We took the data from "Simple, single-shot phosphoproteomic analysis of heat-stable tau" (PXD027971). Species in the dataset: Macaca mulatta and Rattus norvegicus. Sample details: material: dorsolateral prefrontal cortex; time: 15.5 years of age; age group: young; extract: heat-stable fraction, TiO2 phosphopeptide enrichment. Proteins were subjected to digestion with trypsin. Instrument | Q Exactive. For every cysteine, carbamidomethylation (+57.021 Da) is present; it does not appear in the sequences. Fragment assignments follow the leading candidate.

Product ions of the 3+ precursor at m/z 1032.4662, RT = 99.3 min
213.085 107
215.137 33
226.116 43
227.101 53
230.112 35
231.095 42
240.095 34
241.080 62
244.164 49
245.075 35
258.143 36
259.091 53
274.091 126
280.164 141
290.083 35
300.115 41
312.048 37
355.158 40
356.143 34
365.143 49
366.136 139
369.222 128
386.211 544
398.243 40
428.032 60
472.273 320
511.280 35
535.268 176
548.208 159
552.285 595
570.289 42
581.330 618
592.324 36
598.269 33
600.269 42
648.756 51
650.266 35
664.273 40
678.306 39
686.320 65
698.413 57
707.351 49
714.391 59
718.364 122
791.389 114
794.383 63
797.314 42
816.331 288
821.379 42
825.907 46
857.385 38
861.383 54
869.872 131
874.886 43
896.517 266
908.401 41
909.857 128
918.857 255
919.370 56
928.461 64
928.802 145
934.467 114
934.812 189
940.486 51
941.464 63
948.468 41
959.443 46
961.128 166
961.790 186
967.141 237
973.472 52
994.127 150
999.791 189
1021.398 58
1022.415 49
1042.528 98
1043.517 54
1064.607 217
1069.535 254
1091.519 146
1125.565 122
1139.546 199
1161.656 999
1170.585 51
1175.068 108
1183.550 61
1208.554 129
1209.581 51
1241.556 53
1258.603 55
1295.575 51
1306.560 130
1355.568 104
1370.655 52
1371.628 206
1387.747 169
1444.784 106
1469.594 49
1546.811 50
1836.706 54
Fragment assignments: 698.413 y6; 896.517 y8; 1064.607 y10; 1161.656 y11; 581.330 y11 2+; 1387.747 y13; 1444.784 y14; 1091.519 y20 2+; 1355.568 y24 2+; 230.112 b3; 386.211 b4; 650.266 b6; 648.756 b11 2+; 1042.528 y20-H3PO4 2+; 552.285 b6-H3PO4; 816.331 b8-H3PO4; 1836.706 b17-H3PO4; 918.857 b17-H3PO4 2+; 999.791 precursor-H3PO4 3+; 227.101 internal-PE
Best candidate: SAARPS(+79.97)PS(+79.97)PERSST(+79.97)GPEPPAPTPLLAER
Confidence: 30%
Other contenders: SAARPS(+79.97)PS(+79.97)PERSS(+79.97)TGPEPPAPTPLLAER (confidence 30%); SAARPS(+79.97)PS(+79.97)PERS(+79.97)STGPEPPAPTPLLAER (confidence 30%)